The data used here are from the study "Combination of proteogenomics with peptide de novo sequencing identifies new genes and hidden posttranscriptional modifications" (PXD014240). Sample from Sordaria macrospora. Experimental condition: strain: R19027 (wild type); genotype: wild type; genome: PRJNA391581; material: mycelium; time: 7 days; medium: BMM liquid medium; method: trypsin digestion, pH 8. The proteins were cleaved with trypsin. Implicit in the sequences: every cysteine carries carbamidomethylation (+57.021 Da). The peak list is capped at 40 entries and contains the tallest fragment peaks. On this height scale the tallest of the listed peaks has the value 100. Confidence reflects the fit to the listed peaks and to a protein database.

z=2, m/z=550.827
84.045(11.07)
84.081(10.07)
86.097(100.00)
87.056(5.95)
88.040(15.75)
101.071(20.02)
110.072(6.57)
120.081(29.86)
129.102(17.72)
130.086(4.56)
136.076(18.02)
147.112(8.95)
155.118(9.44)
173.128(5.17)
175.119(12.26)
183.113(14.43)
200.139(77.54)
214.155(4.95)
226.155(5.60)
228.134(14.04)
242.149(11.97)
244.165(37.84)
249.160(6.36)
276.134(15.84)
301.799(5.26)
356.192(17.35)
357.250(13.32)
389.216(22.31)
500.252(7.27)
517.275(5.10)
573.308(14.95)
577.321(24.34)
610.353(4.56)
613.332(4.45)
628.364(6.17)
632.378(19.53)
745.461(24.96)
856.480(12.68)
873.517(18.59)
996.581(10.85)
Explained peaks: imm. Q-NH3 at 84.045 | imm. K-NH3 at 84.081 | imm. L/I at 86.097 | a1 at 87.056 | imm. Q at 101.071 | imm. F at 120.081 | y1-H2O at 129.102 | y1-NH3 at 130.086 | y1 at 147.112 | a2 at 200.139 | int LQ-CO at 214.155 | y2-H2O at 226.155 | b2 at 228.134 | int LQ at 242.149 | y2 at 244.165 | int FQ at 276.134 | b3 at 356.192 | y3 at 357.250 | int QIF at 389.216 | int QIFQ at 517.275 | y5 at 632.378 | y6 at 745.461 | y7 at 873.517
Putative peptide: NLQIFQLPK
ID confidence: confident
Molecular formula: C52H85N13O13
Calculated monoisotopic mass: 1099.6390 Da
Bond coverage: 6 of 8
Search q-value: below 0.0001
Protein: Nudix hydrolase domain-containing protein (SMACR_05024, A0A8S9A4Z7)
Protein positions: 47-55
Protein's organism: Sordaria macrospora
Measured neutral mass: 1099.639 Da